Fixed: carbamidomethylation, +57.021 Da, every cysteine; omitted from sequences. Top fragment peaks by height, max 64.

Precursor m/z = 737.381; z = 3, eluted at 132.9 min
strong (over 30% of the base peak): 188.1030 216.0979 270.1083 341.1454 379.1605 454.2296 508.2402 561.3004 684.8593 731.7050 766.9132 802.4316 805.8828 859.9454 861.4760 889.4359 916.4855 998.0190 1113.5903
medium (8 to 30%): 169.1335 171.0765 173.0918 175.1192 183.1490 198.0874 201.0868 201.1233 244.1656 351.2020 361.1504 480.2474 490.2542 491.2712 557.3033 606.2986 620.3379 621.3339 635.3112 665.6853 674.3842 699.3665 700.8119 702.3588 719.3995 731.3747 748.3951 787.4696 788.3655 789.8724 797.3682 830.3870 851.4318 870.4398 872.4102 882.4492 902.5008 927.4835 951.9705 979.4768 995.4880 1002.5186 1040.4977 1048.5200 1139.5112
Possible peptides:
  NTYIDAGPHKPNDLIASVER: 0.99
Elemental formula: C96H152N28O32
Matched intensity: 50%
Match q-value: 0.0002
Neutral mass: 2209.121 Da
Order taken from the database: G7-K10, P11-N12, A16-E19
Peak identities: 175.12 -> y1 | 188.10 -> a2 | 198.09 -> b2-H2O | 216.10 -> b2 | 341.15 -> internal DAGP | 361.15 -> b3-H2O | 379.16 -> b3 | 557.30 -> y10++ | 561.30 -> y5 | 665.69 -> y18+++ | 674.38 -> y6 | 699.37 -> y19+++ | 731.37 -> p-H2O+++ | 731.71 -> p-NH3+++ | 766.91 -> y14++ | 787.47 -> y7 | 802.43 -> y15++ | 851.43 -> y16-NH3++ | 859.95 -> y16++ | 902.50 -> y8 | 916.49 -> y17++ | 998.02 -> y18++ | 1113.59 -> y10

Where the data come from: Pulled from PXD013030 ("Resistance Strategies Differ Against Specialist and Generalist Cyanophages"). Protease used: trypsin. The peptide ions were fragmented by HCD; the mass spectrometer was Q Exactive.